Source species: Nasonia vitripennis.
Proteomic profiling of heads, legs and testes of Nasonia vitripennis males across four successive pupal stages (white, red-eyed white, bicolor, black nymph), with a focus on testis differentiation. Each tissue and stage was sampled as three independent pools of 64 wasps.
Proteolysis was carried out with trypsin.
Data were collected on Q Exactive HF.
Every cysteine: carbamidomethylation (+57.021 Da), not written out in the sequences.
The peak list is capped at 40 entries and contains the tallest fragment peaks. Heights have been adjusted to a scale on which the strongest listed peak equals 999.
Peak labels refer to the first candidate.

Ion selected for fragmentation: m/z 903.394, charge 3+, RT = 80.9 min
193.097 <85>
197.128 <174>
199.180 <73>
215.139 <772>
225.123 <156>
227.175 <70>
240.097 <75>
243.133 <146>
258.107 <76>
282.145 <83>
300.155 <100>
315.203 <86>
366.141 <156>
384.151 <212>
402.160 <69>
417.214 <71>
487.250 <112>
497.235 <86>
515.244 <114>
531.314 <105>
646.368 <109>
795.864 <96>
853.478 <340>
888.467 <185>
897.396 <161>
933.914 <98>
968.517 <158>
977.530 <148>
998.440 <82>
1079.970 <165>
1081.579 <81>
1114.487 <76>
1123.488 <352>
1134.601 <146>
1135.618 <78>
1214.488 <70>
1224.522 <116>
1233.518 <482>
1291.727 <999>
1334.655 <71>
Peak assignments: {"531.314": "y5+", "933.914": "y15++", "998.440": "y16++", "1079.970": "y17++", "1123.488": "y18++", "1233.518": "y20++", "243.133": "b2+", "300.155": "b3+", "1114.487": "y18-H2O++", "1224.522": "y20-H2O++", "225.123": "b2-H2O+", "282.145": "b3-H2O+", "215.139": "a2+", "897.396": "precursor-H2O+++"}
ID: EIGYSYEFEPYLQNYENPSTVK + a calcium ion in place of two protons (+37.947 Da) (site open)
Probability correct: 0.40
Neutral mass: 2707.160 Da